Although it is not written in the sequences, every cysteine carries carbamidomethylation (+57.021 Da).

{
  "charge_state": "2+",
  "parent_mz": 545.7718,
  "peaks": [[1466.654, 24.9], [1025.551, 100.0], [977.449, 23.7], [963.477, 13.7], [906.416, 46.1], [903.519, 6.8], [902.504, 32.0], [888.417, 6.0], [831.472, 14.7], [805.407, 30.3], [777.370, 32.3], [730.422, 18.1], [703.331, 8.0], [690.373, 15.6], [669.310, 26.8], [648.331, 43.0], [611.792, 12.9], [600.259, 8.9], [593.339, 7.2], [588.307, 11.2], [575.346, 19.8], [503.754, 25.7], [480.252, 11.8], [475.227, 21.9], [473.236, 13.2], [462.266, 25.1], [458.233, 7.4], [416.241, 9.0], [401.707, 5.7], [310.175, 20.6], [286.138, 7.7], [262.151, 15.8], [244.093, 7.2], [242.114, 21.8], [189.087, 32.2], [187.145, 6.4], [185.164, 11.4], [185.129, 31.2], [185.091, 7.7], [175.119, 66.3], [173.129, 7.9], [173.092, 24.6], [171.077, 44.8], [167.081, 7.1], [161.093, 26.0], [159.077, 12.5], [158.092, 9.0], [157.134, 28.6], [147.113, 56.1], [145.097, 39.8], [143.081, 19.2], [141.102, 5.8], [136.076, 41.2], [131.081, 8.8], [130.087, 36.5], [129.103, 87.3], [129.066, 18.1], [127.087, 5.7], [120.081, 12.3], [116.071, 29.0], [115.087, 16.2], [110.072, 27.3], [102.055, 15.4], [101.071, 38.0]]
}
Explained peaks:
102.055: immonium E
157.134: a2
158.092: y1-NH3
175.119: y1
185.129: b2
262.151: y2
462.266: y4
648.331: y6
777.370: y7
906.416: y8
977.449: y9
Peptide: LAEEGESISR
Probability: 99%
Other candidates: none close
Intensity explained: 23%
Cleavages seen: 7 of 9
Protein match: EF-hand domain-containing protein (Tb08.29O4.100, Q57VP9)
Protein's organism: Trypanosoma brucei
Order taken from the database: G5-E6, S7-I8

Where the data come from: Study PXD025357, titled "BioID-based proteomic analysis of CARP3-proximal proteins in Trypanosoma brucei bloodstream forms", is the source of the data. Species of origin: Trypanosoma brucei. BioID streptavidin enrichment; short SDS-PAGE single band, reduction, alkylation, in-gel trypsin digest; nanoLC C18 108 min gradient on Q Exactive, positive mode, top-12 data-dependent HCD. The sample: material: cells; time: bloodstream form. Digestion enzyme: trypsin. The instrument was Q Exactive. Processing: isotope clusters collapsed and converted to charge 1; other peaks left as measured.